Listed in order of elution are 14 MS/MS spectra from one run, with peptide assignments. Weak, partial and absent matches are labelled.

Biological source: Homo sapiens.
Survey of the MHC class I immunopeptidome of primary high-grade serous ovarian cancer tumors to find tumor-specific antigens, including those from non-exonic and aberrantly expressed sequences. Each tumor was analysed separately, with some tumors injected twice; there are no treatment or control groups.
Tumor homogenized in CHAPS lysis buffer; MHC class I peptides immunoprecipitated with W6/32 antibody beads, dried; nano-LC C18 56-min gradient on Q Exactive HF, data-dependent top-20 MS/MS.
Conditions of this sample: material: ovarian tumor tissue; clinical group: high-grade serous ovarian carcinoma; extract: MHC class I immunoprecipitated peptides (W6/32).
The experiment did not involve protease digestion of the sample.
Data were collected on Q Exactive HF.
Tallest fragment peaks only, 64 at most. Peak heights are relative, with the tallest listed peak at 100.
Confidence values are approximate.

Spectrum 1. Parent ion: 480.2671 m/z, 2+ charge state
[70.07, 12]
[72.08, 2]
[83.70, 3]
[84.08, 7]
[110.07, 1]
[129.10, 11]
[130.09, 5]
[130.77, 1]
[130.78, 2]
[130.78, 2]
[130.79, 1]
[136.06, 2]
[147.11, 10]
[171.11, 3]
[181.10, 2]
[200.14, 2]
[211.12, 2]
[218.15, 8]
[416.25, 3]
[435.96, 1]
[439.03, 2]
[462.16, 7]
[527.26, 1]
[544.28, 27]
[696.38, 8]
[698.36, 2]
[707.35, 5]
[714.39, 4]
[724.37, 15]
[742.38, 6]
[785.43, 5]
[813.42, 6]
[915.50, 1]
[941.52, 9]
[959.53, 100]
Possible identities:
1) ARTTNPTAK | 90%
Assigned peaks:
  147.11 y1
  218.15 y2
  416.25 y4
  544.28 b5
  742.38 b7
  813.42 b8
  129.10 y1-H2O
  130.09 y1-NH3
  200.14 y2-H2O
  211.12 b2-NH3
  527.26 b5-NH3
  724.37 b7-H2O
  714.39 a7
  785.43 a8
  959.53 prec
  70.07 immonium P
  84.08 immonium K-NH3

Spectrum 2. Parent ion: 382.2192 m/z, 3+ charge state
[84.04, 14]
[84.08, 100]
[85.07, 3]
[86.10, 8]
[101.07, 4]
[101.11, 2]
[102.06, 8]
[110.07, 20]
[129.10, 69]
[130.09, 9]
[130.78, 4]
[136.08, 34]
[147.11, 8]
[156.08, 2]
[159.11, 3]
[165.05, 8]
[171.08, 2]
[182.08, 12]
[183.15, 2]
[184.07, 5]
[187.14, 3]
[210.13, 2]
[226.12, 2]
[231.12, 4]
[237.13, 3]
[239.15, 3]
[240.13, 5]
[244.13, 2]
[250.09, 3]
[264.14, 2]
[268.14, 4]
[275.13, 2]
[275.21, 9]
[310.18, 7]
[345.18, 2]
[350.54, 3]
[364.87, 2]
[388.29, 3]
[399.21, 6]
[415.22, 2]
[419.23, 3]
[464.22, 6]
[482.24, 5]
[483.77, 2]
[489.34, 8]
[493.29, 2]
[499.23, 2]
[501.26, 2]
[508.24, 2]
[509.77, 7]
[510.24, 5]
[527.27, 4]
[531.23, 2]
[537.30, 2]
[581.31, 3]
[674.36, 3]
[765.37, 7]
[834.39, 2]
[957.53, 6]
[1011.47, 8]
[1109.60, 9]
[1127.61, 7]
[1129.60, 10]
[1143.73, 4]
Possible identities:
1) QRNQETIKK | 90%
Assigned peaks:
  147.11 y1
  275.21 y2
  388.29 y3
  489.34 y4
  399.21 b3
  527.27 b4
  264.14 b4²⁺
  129.10 y1-H2O
  130.09 y1-NH3
  268.14 b2-NH3
  510.24 b4-NH3
  101.07 a1
  84.04 immonium E-H2O
  84.08 immonium K-NH3
  86.10 immonium L/I
  101.11 immonium K
  102.06 immonium E

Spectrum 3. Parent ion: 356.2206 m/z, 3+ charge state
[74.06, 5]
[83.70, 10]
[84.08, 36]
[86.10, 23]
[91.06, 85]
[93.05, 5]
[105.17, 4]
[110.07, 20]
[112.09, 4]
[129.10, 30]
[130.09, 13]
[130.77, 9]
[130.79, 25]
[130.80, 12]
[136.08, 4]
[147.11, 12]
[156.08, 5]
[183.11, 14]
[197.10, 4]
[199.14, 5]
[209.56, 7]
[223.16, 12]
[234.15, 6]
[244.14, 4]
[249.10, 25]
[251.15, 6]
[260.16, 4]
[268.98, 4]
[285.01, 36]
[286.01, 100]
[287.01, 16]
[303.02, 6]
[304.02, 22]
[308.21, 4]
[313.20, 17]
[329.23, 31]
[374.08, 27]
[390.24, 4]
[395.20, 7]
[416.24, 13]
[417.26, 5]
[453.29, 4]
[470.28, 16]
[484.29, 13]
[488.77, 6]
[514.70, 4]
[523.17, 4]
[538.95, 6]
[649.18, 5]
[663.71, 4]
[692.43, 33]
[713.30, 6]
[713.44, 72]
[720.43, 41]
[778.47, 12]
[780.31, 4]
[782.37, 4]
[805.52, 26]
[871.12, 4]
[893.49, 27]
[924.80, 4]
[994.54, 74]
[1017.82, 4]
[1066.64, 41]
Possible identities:
1) GRQKIHISK | 90%
Assigned peaks:
  147.11 y1
  74.06 y1²⁺
  234.15 y2
  484.29 y4
  470.28 b4
  720.43 b6
  417.26 b7²⁺
  129.10 y1-H2O
  130.09 y1-NH3
  197.10 b2-NH3
  692.43 a6
  1066.64 prec
  84.08 immonium K-NH3
  86.10 immonium L/I
  110.07 immonium H
  112.09 immonium R-NH3

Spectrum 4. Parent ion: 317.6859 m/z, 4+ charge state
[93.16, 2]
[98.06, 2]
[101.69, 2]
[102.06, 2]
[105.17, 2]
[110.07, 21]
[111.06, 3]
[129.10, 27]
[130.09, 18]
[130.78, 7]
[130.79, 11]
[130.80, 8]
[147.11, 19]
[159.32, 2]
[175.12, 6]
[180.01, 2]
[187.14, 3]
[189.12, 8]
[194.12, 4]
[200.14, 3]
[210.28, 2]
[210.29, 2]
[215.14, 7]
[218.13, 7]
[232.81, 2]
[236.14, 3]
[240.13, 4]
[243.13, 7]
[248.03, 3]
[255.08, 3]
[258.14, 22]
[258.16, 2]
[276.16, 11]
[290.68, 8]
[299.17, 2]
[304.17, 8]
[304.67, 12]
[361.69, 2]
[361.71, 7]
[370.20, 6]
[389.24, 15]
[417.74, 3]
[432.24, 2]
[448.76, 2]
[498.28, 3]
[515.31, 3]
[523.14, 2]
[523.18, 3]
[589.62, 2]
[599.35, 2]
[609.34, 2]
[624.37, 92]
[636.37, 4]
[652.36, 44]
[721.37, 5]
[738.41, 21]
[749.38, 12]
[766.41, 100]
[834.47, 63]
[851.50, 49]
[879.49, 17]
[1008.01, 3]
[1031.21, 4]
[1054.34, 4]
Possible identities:
1) RRTTHNIIEK | 99%
Assigned peaks:
  147.11 y1
  276.16 y2
  389.24 y3
  515.31 b4
  258.16 b4²⁺
  652.36 b5
  218.13 b5³⁺
  766.41 b6
  879.49 b7
  129.10 y1-H2O
  130.09 y1-NH3
  258.14 y2-H2O
  498.28 b4-NH3
  749.38 b6-NH3
  624.37 a5
  738.41 a6
  851.50 a7
  215.14 IE-CO internal
  243.13 IE internal
  102.06 immonium E
  110.07 immonium H

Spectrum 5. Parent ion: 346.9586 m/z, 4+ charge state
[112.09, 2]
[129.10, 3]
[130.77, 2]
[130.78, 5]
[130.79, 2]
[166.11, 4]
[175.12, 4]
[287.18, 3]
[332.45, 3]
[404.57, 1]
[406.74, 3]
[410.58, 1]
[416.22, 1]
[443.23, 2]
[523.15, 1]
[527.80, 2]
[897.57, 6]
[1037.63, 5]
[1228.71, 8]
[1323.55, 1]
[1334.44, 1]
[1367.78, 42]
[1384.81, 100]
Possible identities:
1) KRRLEELERR | 65%
2) RRLKEEIERR | 25%
The fragments do not clearly separate these candidates.
Assigned peaks, taking the likeliest candidate:
  175.12 y1
  166.11 y2²⁺
  287.18 y4²⁺
  416.22 y6²⁺
  406.74 b6²⁺
  527.80 b8²⁺
  443.23 y3-NH3
  1384.81 prec
  112.09 immonium R-NH3

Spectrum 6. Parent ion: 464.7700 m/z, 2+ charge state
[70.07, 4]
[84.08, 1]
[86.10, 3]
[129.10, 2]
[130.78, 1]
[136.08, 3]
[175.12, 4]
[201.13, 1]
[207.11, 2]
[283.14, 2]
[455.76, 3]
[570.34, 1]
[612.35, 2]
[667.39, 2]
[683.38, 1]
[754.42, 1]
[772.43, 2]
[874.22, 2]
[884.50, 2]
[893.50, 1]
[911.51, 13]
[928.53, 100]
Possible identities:
1) RTGSPLAAR | 85%
Assigned peaks:
  175.12 y1
  772.43 y8
  612.35 b6
  683.38 b7
  754.42 b8
  455.76 prec-H2O²⁺
  928.53 prec
  70.07 immonium P
  86.10 immonium L/I

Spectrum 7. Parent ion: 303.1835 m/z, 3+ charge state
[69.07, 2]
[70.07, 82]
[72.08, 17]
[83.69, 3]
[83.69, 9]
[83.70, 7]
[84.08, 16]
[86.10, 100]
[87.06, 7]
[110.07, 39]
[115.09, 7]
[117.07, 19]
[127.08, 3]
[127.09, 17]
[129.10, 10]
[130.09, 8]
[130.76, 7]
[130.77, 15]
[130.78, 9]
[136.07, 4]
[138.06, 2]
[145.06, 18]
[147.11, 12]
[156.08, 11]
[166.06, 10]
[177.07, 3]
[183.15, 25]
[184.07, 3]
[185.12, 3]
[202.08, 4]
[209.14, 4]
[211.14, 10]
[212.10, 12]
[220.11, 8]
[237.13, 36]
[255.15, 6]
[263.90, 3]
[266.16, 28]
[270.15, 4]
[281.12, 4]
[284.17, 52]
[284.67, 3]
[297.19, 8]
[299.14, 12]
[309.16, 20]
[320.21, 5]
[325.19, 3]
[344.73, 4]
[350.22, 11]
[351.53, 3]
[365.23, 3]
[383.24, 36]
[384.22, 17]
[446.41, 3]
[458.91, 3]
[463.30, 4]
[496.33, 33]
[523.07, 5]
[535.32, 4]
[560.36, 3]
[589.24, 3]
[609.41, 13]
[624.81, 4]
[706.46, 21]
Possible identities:
1) SGGPLIVHK | 99%
Assigned peaks:
  147.11 y1
  284.17 y2
  383.24 y3
  496.33 y4
  609.41 y5
  706.46 y6
  145.06 b2
  202.08 b3
  299.14 b4
  129.10 y1-H2O
  130.09 y1-NH3
  266.16 y2-H2O
  365.23 y3-H2O
  184.07 b3-H2O
  281.12 b4-H2O
  117.07 a2
  183.15 PL-CO internal
  209.14 VH-CO internal
  211.14 PL internal
  212.10 GGP internal
  237.13 VH internal
  325.19 GGPL internal
  350.22 IVH internal
  463.30 LIVH internal
  560.36 PLIVH internal
  70.07 immonium P
  72.08 immonium V
  84.08 immonium K-NH3
  86.10 immonium L/I
  110.07 immonium H

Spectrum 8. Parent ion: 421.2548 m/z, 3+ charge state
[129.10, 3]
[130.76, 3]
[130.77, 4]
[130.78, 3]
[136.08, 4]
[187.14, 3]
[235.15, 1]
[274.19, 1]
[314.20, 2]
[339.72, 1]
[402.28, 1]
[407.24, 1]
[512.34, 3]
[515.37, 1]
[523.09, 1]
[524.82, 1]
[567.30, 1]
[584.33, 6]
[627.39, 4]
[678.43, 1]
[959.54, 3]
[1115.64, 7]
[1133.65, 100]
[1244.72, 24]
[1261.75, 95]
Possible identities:
1) GRVRDYLVRK | 90%
Assigned peaks:
  402.28 y3
  515.37 y4
  678.43 y5
  339.72 y5²⁺
  524.82 y8²⁺
  235.15 b4²⁺
  584.33 b5
  959.54 b8
  1115.64 b9
  129.10 y1-H2O
  567.30 b5-NH3
  1261.75 prec
  136.08 immonium Y

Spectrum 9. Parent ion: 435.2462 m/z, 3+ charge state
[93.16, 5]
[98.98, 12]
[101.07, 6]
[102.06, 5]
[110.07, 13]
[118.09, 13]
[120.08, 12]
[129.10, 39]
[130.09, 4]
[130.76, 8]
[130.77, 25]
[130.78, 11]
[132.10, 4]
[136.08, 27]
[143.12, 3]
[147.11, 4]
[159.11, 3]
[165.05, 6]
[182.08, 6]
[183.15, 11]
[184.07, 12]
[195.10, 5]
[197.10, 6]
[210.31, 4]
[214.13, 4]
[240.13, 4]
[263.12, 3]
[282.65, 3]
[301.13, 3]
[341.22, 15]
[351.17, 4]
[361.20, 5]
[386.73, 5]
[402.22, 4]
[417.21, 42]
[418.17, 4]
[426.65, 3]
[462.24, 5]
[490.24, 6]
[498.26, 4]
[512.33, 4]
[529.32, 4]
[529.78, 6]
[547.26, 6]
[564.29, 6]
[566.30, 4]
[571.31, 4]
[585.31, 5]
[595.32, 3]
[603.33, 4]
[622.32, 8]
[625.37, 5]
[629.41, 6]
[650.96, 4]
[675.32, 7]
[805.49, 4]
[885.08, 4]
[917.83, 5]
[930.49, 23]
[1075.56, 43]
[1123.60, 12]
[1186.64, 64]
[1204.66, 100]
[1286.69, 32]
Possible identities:
1) GRFEGQVRQKV | 99%
Assigned peaks:
  118.09 y1
  629.41 y5
  214.13 b2
  361.20 b3
  490.24 b4
  547.26 b5
  675.32 b6
  930.49 b8
  529.78 b9²⁺
  1186.64 b10
  512.33 y4-H2O
  197.10 b2-NH3
  585.31 b10-NH3²⁺
  462.24 a4
  101.07 immonium Q
  102.06 immonium E
  120.08 immonium F

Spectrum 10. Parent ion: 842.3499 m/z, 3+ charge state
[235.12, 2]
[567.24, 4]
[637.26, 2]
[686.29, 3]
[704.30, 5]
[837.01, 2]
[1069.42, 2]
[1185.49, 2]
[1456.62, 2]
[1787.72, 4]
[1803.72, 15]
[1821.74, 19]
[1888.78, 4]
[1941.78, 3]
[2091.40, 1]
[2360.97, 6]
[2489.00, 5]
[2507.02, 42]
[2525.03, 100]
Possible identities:
1) YSDRDGYGRDRDYSDHPSGGSY | 60%
Assigned peaks:
  567.24 y6
  704.30 y7
  1069.42 y10
  1888.78 y17
  637.26 b5
  1185.49 b10
  1456.62 b12
  1821.74 b15
  686.29 y7-H2O
  1803.72 b15-H2O
  1941.78 b16-NH3
  2525.03 prec

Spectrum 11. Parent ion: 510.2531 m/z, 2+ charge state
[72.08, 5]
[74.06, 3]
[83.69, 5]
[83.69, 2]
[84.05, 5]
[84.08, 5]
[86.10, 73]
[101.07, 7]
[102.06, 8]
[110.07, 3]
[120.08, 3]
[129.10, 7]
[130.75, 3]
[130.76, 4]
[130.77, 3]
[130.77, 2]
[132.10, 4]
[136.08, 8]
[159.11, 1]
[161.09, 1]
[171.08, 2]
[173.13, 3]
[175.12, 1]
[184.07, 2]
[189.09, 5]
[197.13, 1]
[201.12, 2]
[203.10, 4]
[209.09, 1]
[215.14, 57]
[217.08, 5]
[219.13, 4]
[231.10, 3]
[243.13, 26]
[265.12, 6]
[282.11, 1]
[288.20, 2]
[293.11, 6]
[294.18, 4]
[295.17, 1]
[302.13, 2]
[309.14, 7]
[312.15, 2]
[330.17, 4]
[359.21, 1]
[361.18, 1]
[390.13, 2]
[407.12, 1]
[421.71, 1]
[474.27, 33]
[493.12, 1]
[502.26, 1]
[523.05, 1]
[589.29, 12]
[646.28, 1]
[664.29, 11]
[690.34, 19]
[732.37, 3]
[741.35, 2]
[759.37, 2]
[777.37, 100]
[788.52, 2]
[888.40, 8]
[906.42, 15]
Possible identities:
1) LESTDGERL | 99%
Assigned peaks:
  132.10 y1
  288.20 y2
  474.27 y4
  589.29 y5
  690.34 y6
  777.37 y7
  906.42 y8
  243.13 b2
  330.17 b3
  888.40 b8
  759.37 y7-H2O
  312.15 b3-H2O
  215.14 a2
  161.09 ST-CO internal
  171.08 ST-H2O internal
  189.09 ST internal
  217.08 ES internal
  74.06 immonium T
  84.05 immonium E-H2O
  86.10 immonium L/I
  102.06 immonium E

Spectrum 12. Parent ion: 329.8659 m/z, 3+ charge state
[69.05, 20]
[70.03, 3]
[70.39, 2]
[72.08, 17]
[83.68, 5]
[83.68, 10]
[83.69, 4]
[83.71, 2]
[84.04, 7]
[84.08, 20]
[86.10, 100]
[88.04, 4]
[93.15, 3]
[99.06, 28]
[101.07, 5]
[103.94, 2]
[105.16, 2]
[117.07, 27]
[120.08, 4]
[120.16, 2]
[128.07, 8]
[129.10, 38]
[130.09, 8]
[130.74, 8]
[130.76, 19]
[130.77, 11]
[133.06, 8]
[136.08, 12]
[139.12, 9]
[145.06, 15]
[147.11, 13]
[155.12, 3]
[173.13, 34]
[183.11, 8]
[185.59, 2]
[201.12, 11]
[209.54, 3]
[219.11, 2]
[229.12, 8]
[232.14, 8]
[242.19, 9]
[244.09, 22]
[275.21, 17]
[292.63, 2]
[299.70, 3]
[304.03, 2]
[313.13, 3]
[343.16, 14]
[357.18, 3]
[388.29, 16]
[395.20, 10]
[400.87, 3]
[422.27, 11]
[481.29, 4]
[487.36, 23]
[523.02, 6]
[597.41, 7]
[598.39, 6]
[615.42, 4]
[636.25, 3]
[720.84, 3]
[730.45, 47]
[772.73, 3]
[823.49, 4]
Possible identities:
1) GSLDQVLKK | 99%
Assigned peaks:
  147.11 y1
  275.21 y2
  388.29 y3
  487.36 y4
  615.42 y5
  730.45 y6
  422.27 y7²⁺
  145.06 b2
  129.10 y1-H2O
  130.09 y1-NH3
  598.39 y5-NH3
  299.70 y5-NH3²⁺
  117.07 a2
  173.13 SL-CO internal
  183.11 SL-H2O internal
  201.12 SL internal
  229.12 LD internal
  242.19 LK internal
  244.09 DQ internal
  343.16 DQV internal
  357.18 LDQ internal
  72.08 immonium V
  84.04 immonium Q-NH3
  84.08 immonium K-NH3
  86.10 immonium L/I
  88.04 immonium D
  101.07 immonium Q

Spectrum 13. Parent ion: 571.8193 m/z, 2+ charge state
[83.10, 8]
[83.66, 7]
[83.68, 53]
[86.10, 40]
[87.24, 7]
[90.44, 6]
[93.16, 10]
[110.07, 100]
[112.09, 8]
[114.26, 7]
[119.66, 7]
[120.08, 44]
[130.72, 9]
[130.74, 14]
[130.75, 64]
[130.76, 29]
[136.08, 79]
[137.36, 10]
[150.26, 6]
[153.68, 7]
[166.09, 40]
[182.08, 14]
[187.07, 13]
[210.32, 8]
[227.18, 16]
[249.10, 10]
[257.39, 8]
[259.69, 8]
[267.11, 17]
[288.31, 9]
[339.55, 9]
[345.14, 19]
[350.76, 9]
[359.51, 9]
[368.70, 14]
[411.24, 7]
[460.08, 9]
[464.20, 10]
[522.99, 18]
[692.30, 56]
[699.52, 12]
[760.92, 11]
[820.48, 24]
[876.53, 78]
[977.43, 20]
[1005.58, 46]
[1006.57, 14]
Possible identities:
1) HEARLKELF | 90%
Assigned peaks:
  166.09 y1
  876.53 y7
  1005.58 y8
  267.11 b2
  249.10 b2-H2O
  86.10 immonium L/I
  110.07 immonium H
  112.09 immonium R-NH3
  120.08 immonium F

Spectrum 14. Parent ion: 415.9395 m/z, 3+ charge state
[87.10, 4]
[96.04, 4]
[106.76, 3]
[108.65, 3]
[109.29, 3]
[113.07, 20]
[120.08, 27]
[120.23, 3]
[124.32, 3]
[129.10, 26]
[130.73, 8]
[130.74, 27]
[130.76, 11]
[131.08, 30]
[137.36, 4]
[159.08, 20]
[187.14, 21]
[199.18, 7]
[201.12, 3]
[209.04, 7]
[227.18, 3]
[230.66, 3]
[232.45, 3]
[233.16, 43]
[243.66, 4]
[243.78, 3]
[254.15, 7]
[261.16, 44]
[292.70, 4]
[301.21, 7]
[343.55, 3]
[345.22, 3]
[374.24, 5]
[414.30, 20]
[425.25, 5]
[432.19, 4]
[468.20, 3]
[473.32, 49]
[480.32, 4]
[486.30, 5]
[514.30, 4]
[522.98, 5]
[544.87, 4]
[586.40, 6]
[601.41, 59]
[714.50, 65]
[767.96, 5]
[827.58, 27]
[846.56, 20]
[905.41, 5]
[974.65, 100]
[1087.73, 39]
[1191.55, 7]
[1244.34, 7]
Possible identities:
1) GTIFIIKGLRK | 99%
Assigned peaks:
  473.32 y4
  601.41 y5
  301.21 y5²⁺
  714.50 y6
  827.58 y7
  414.30 y7²⁺
  974.65 y8
  1087.73 y9
  159.08 b2
  129.10 y1-H2O
  292.70 y5-NH3²⁺
  254.15 b3-H2O
  514.30 b5-H2O
  131.08 a2
  199.18 II-CO internal
  227.18 II internal
  233.16 IF-CO internal
  261.16 IF internal
  374.24 IFI internal
  120.08 immonium F